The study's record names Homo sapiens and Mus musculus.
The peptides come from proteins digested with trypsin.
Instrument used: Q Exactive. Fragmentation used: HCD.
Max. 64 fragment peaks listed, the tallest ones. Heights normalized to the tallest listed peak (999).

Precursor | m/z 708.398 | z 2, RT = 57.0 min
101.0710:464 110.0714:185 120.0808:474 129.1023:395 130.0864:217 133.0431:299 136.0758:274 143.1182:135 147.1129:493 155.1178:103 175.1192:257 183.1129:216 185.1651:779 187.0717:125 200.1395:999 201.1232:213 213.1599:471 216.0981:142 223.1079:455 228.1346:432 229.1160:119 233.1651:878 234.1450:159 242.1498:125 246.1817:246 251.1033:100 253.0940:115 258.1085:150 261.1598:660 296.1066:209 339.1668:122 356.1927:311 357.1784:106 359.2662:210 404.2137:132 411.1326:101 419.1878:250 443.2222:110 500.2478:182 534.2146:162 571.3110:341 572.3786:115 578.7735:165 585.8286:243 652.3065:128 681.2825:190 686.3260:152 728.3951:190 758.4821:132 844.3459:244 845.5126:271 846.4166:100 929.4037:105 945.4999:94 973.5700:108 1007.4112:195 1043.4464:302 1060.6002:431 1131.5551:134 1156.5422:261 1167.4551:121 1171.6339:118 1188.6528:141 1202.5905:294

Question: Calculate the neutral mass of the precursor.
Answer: Multiplying (m/z − 1.00728) by 2 gives a neutral mass of 1414.781 Da.

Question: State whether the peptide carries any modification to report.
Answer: No, nothing to report.

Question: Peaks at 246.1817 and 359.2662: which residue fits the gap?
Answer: The interval measures 113.0845 and matches leucine or isoleucine (L/I), residue mass 113.0841.

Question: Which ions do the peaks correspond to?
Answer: 101.0710 is imm Q, 129.1023 is y1-H2O, 130.0864 is y1-NH3, 147.1129 is y1, 200.1395 is a2, 228.1346 is b2, 246.1817 is y2, 339.1668 is b3-NH3, 356.1927 is b3, 359.2662 is y3, 443.2222 is b4, 572.3786 is y5, 585.8286 is y11-H2O^2+, 758.4821 is y7, 845.5126 is y8, 973.5700 is y9, 1060.6002 is y10, 1171.6339 is y11-NH3, 1188.6528 is y11

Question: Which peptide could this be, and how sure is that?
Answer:
1. NLQSQSSVNVIVK	very high, 99%

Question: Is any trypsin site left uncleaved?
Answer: No missed cleavages.